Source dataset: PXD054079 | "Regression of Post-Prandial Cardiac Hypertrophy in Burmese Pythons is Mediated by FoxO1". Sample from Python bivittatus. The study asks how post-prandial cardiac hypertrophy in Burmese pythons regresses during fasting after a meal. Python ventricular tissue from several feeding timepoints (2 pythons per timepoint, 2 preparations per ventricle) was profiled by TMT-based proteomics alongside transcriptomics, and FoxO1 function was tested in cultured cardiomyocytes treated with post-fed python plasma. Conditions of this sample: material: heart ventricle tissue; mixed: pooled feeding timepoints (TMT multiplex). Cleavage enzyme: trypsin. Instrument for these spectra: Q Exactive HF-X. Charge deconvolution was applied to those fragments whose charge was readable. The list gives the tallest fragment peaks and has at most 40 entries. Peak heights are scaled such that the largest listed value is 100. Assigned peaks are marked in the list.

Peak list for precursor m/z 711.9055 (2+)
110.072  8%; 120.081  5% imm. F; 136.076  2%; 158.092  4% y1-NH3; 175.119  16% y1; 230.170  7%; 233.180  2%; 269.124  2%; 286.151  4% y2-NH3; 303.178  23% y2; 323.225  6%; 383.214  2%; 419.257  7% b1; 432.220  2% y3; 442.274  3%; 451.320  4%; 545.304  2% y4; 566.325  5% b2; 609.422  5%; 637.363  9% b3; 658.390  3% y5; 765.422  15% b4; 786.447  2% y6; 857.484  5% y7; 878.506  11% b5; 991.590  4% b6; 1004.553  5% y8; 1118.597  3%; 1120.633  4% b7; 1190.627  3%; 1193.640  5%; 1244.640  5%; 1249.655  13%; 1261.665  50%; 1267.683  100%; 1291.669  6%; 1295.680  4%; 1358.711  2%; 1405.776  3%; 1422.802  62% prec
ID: [TMTpro]-NFAQLIEQR
ID confidence: near certain, 99%
Modifications: a TMTpro tag on the N-terminus
Molecular formula: C57[13C]7H104N16[15N]2O18
Calculated mass: 1421.7952 Da
Intensity explained: 45%
Bonds covered: 8 of 8
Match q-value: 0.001
Organism: Python bivittatus
Precursor neutral mass: 1421.796 Da
Residues whose order the peaks leave open: none